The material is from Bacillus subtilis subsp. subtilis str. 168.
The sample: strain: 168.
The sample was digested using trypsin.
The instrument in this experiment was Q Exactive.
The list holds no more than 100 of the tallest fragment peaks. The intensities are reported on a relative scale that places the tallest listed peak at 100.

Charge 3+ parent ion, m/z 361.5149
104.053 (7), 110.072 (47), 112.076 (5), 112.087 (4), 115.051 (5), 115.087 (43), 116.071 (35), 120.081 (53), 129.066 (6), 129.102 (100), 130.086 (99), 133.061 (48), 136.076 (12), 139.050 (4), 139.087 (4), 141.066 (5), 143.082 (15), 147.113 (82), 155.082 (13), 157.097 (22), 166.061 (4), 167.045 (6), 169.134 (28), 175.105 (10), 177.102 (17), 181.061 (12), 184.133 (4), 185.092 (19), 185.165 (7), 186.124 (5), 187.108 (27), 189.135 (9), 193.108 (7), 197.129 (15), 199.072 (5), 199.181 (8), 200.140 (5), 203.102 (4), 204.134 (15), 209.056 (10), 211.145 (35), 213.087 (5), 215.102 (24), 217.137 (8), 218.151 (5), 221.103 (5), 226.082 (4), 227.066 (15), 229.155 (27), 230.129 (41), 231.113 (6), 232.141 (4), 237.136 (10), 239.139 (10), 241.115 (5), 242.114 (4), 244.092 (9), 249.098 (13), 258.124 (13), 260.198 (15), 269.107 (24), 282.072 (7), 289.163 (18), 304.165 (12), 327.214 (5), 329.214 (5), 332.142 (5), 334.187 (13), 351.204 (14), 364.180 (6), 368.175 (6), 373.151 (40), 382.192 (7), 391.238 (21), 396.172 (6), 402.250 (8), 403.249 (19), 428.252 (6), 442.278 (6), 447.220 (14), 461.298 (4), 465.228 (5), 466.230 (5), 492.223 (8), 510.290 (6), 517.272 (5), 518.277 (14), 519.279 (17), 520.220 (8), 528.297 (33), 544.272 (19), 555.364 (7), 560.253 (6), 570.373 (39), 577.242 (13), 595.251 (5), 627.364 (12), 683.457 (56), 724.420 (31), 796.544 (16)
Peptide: DQDPVHMLK [0.99]
Modifications: none
Calculated monoisotopic mass: 1081.5226 Da
Precursor error: +0.2 ppm
Cleavages seen: 7 of 8
Source protein: Putative acyl--CoA ligase YdaB (ydaB, P96575)
Position in protein: 232-240
Observed mass: 1081.523 Da
Residues the ladder does not order: D1-Q2
Labelled peaks: imm(M) (104.053), imm(H) (110.072), y1-H2O (129.102), y1-NH3 (130.086), y1 (147.113), b2-H2O (226.082), b2-NH3 (227.066), b2 (244.092), y2 (260.198), internal PVH (334.187), internal VHM (368.175), internal HML (382.192), y3 (391.238), internal PVHM (465.228), y4-H2O (510.290), y4 (528.297), y5 (627.364), y6 (724.420)